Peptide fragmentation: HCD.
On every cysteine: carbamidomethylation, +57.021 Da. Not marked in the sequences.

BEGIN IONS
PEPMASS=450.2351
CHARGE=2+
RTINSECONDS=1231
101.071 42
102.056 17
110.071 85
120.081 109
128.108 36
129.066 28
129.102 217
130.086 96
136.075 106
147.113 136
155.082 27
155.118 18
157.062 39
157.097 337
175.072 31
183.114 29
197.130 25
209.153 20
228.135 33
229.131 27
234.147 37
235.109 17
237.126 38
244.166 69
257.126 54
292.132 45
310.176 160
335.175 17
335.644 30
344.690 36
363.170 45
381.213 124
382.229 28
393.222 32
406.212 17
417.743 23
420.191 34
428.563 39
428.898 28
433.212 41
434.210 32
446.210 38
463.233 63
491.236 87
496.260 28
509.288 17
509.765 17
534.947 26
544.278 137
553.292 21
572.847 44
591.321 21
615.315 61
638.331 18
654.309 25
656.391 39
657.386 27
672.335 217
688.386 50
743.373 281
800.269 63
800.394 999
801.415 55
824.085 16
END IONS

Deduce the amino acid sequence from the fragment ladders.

Taking the precursor at m/z 450.2351 with its charge of 2+, we get a neutral mass of 898.456 Da.

Take water plus a proton (19.018) as the start and read the y series from the C-terminus:
y1 147.113: +128.095 = K
y2 310.176: +163.063 = Y
y3 381.213: +71.037 = A
y4 544.278: +163.065 = Y
y5 615.315: +71.037 = A
y6 672.335: +57.020 = G
y7 743.373: +71.038 = A
y8 800.394: +57.021 = G
From the end of the y ladder to the whole peptide (MH+): 99.07 = V

b series, read from the N-terminus, beginning at a proton (1.007):
b? 157.097: +156.090 = a gap that could be R, or G + V
b? 228.135: +71.038 = A

This spectrum was matched to VGAGAYAYK, which has a computed mass of 898.455 Da.

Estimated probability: 0.99
Peak annotations: {"GA-CO internal": 101.071, "GA internal": 129.066, "a2": 129.102, "y1-NH3": 130.086, "Imm-Y": 136.075, "y1": 147.113, "b2": 157.097, "b3": 228.135, "AY internal": 235.109, "GAGA internal": 257.126, "y2": 310.176, "y3": 381.213, "y4": 544.278, "y5": 615.315, "y6": 672.335, "y7": 743.373, "y8": 800.394}